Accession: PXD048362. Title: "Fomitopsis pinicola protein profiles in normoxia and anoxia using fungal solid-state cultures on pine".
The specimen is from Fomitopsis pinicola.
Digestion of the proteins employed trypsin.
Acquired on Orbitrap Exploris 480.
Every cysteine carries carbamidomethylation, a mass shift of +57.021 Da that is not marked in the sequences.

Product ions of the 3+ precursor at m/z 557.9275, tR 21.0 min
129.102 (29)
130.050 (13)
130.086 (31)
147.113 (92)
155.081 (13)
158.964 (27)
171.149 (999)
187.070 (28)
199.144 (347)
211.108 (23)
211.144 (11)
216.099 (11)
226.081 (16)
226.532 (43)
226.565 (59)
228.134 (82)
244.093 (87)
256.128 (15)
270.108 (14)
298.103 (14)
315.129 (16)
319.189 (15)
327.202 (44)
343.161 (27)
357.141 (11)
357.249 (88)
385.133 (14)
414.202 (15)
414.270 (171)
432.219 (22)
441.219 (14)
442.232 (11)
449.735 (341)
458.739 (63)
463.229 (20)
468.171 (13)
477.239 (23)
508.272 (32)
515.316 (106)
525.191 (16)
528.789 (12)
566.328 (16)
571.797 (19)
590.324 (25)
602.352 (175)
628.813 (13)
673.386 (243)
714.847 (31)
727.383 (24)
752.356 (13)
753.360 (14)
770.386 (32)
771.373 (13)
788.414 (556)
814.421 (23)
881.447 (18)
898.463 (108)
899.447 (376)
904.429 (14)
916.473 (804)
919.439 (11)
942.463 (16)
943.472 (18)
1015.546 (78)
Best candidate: GGEGDNSLQSHLSSQR (confidence 0.90)
PTMs: none
Calculated monoisotopic mass: 1670.7608 Da
Matched intensity: 6%
Bond coverage: 8 of 15
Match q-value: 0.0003
Measured neutral mass: 1670.761 Da
Peaks accounted for: b3 244.093, y13 2+ 714.847, y5 590.324, y6 727.383, y7 814.421, y4 477.239, y8-NH3 2+ 463.229, y10 2+ 571.797, y8 isotope 943.472, b3-H2O 226.081, y8 942.463, y11 2+ 628.813, a3 216.099
Probable second peptide in the scan: VVQDASTGPLK, 2+, precursor 557.81. Ions: y1 147.113, b2 199.144, b3 327.202, y3 357.249, y4 414.270, y5 515.316, y6 602.352, y7 673.386, y8 788.414, y9 916.473, y10 1015.546